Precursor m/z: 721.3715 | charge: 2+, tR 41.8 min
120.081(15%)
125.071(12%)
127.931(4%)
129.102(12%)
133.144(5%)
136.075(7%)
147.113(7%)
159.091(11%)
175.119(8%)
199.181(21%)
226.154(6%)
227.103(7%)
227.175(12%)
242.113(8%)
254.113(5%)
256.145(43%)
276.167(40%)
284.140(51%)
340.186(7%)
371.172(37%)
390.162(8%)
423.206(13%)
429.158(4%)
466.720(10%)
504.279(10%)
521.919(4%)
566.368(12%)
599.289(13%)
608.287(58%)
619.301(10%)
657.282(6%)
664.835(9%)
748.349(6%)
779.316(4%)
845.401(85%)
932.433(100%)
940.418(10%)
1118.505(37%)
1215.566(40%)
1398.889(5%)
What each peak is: 159.091 is imm W; 175.119 is y1; 199.181 is a2; 227.103 is internal-PE; 227.175 is b2; 256.145 is internal-PW-CO; 276.167 is y2; 284.140 is internal-PW; 371.172 is internal-PWS; 423.206 is y7 2+; 466.720 is y8 2+; 504.279 is y4; 608.287 is y10 2+; 619.301 is y5; 664.835 is y11 2+; 748.349 is y6; 845.401 is y7; 932.433 is y8; 1118.505 is y9; 1215.566 is y10
Interpretation: LLPWSPEDIDTR
Assignment confidence: very high, 99%
Other candidates: none found
Modifications: none
Precursor mass error: +2.5 ppm
Bonds covered: 10 of 11
Protein: Pancreatic lipase-related protein 2 (PNLIPRP2, P54317)
Measured neutral mass: 1440.728 Da
Order taken from the database: I9-D10

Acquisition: Source organism: Homo sapiens. Digestion of the proteins employed trypsin. Precursors were fragmented using HCD.